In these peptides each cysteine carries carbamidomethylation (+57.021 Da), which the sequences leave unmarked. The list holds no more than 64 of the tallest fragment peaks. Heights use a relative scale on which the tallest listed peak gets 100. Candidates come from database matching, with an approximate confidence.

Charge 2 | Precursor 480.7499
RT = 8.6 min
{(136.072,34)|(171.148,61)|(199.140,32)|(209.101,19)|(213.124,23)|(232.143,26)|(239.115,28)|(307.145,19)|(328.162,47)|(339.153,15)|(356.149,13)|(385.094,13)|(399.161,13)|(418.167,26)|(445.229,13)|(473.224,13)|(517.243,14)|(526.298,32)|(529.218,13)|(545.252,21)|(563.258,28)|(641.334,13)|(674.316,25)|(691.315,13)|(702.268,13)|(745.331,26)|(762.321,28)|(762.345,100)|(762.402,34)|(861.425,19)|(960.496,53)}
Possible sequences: {"VVAQQQCK": "99%"}
Theoretical neutral mass: 959.4859 Da | Error: -0.6 ppm | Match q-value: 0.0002 | Neutral mass: 959.485 Da | Order not shown by the fragments: C7-K8
Fragment assignments: 762.345 y6, 171.148 a2, 328.162 int AQQ, 199.140 b2, 526.298 b5, 563.258 y4, 745.331 y6-NH3, 307.145 y2, 861.425 y7, 691.315 y5

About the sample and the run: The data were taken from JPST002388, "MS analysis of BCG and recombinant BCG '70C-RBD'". Sauton medium cultures; culture filtrate and cell lysate separated by SDS-PAGE; 40 and 60 kDa bands excised, reduced, alkylated, in-gel trypsin digestion; nanoLC on TripleTOF 5600+ in data-dependent mode. Experimental condition: organism: Mycobacterium bovis BCG; medium: Sauton medium; extract: SDS-PAGE gel band, in-gel trypsin digest. The enzyme used for digestion was trypsin. These spectra were measured on TripleTOF 5600.